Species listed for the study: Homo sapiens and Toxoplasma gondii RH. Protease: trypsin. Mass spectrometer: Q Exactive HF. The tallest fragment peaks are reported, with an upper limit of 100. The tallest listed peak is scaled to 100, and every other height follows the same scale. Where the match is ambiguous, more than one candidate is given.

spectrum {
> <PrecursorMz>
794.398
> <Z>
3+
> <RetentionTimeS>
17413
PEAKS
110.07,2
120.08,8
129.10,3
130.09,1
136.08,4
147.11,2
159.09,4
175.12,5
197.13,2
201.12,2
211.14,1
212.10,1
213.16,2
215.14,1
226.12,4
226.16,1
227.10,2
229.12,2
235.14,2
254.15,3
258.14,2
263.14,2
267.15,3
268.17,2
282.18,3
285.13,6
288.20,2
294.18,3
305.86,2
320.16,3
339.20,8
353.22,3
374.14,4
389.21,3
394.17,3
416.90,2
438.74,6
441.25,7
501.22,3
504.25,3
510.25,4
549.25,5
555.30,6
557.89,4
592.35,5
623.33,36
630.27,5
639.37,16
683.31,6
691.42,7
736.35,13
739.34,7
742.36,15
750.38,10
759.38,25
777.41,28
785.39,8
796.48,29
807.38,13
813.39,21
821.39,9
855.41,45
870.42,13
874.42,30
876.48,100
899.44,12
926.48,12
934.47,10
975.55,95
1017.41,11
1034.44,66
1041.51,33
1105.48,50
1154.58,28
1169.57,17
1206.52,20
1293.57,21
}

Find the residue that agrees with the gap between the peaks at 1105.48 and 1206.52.
Taking the difference yields 101.04, in agreement with threonine (T), residue mass 101.05.

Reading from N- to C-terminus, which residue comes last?
Residue: lysine (K).

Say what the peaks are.
y1 = 147.11 | y2 = 294.18 | y3 = 441.25 | y4 = 555.30 | y6 = 759.38 | y7 = 874.42 | y8 = 1034.44 | y9 = 1105.48 | y10 = 1206.52 | y11 = 1293.57 | b2 = 285.13 | b4 = 510.25 | b5 = 623.33 | b7 = 777.41 | b7++ = 389.21 | b8 = 876.48 | b8++ = 438.74 | b9 = 975.55 | y1-H2O = 129.10 | y1-NH3 = 130.09 | y6-NH3 = 742.36 | y8-NH3 = 1017.41 | internal-IS = 201.12 | internal-IP = 211.14 | internal-VI = 213.16 | internal-PQ = 226.12 | internal-PGV = 254.15 | internal-IPG = 268.17 | internal-PQI = 339.20 | internal-PGVV = 353.22 | internal-PQIPGV = 592.35 | imm. H = 110.07 | imm. F = 120.08

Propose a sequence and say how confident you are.
- FHPQIPGVVISTAC(+57.02)DGFNFFK	99%

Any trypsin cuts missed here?
None.

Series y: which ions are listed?
y1, y2, y3, y4, y6, y7, y8, y9, y10 and y11.